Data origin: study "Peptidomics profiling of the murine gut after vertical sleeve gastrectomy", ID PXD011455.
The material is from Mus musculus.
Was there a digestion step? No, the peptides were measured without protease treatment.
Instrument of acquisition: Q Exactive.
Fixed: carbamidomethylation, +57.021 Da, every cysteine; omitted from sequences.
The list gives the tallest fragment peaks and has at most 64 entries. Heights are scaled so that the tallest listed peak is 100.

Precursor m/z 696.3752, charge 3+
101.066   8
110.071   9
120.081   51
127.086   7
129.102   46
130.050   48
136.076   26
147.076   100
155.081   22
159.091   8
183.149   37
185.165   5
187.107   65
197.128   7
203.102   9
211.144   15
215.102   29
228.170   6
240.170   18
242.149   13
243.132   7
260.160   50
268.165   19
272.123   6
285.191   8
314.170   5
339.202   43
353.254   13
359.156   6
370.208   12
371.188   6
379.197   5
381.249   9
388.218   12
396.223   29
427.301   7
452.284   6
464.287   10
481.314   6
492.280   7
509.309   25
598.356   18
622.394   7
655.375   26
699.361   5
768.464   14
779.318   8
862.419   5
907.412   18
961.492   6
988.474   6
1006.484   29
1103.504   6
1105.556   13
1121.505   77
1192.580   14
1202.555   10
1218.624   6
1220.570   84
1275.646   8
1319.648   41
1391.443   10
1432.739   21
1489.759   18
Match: DVGSYQEKVDVVLGPIQLQ (confident)
Mods: none
Theoretical neutral mass: 2086.0946 Da
Bond coverage: 14 of 18
Taxon: Mus musculus
Measured neutral mass: 2086.104 Da
Order not fixed by the main ion series: D1-V2, Y5-E7, P15-I16
Annotated peaks: 127.086 int GP-28, 130.050 y1-17, 136.076 immonium Y, 147.076 y1, 155.081 int GP, 183.149 int PI-28, 187.107 a2, 211.144 int PI, 215.102 b2, 228.170 int KV, 242.149 y2-18, 243.132 y2-17, 260.160 y2, 268.165 int LGP, 272.123 b3, 314.170 int VDV, 339.202 int PIQ, 359.156 b4, 370.208 y3-18, 371.188 y3-17, 381.249 int LGPI, 388.218 y3, 396.223 int GPIQ, 452.284 int PIQL, 598.356 y5, 655.375 y6, 768.464 y7, 779.318 b7, 907.412 b8, 988.474 b9-18, 1006.484 b9, 1103.504 b10-18, 1121.505 b10, 1192.580 a11, 1202.555 b11-18, 1220.570 b11, 1319.648 b12, 1432.739 b13, 1489.759 b14